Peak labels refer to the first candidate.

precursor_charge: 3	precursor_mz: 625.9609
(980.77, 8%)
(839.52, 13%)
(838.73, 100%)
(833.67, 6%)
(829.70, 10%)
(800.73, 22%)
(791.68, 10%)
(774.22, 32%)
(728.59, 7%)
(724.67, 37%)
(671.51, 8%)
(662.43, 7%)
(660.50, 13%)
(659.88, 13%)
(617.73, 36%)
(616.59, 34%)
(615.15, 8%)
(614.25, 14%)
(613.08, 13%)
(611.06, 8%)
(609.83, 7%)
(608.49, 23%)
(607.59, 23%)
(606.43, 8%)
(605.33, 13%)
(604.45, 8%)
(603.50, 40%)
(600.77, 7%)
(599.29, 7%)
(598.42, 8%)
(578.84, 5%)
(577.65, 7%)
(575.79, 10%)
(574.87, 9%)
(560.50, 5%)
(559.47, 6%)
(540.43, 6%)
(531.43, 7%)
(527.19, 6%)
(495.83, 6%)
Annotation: y5+ at 662.43 | y8++ +DGR at 495.83 | y9++ +A at 531.43 | y10++ +S at 574.87 | y11++ +G at 603.50 | y12++ +I at 659.88 | y13++ +E at 724.67 | y14++ +V at 774.22 | y15++ +E at 838.73 | b6+ at 671.51
Best match: SLEVEIGSADGREENDR
Chance of being right: 0.99
Modified residues: none
Formula: C74H122N24O33
Precursor mass error: +0.1 ppm
Share of listed intensity explained: 42%
Bond coverage: 9 of 16
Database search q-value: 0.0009
Measured neutral mass: 1874.861 Da
Order not shown by the fragments: S1-L2, D10-R12, E13-R17

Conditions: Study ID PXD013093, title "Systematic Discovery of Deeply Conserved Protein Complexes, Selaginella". The material is from Selaginella moellendorffii. Recorded for this sample: run type: fraction series; material: green tissue; extract: native protein extract, size exclusion chromatography; fraction: SEC fraction 12. Proteolysis: trypsin. Instrument for these spectra: Orbitrap Fusion Lumos. Expect fragment mass errors of up to 0.5 m/z.